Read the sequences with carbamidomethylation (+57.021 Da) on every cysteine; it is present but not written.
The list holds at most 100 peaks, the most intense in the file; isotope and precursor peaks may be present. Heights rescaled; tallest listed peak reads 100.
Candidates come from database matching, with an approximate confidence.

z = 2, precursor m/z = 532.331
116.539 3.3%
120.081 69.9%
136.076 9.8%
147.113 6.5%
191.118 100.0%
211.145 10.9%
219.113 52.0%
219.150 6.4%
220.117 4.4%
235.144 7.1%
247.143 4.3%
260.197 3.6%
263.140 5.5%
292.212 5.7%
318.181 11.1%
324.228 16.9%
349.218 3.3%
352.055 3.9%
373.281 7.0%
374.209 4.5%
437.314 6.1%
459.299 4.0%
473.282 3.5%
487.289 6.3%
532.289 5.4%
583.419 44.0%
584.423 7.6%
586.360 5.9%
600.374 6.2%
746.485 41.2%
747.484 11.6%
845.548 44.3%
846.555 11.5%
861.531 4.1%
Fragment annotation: 147.11 -> y1 +K, 260.20 -> y2 +I, 373.28 -> y3 +L, 583.42 -> y5 +PL, 292.21 -> y5++, 746.49 -> y6 +Y, 845.55 -> y7 +V, 219.11 -> b2 +AF, 318.18 -> b3 +V, 191.12 -> a2, 211.15 -> PL internal, 219.15 -> FV-CO internal, 235.14 -> VY-CO internal, 247.14 -> FV internal, 263.14 -> VY internal, 324.23 -> PLL internal, 374.21 -> YPL internal, 437.31 -> PLLI internal, 487.29 -> YPLL internal, 120.08 -> F immonium, 136.08 -> Y immonium, 220.12 -> b2 isotope, 584.42 -> y5 isotope, 747.48 -> y6 isotope, 846.56 -> y7 isotope
Possible identities:
1) AFVYPLLIK: 99%
Formula: C55H86N10O11 | Bond coverage: 6 of 8 | Protein's organism: Ramazzottius varieornatus

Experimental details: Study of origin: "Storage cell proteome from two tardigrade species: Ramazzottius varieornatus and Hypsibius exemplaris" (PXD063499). Species in the dataset: Ramazzottius varieornatus and Hypsibius exemplaris. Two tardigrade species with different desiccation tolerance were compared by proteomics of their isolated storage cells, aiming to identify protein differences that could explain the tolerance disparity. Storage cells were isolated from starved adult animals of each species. Conditions of this sample: material: storage cells; treatment: starved 48 h. The sample was digested using trypsin. The spectra come from Orbitrap Exploris 480, and fragmentation was by HCD.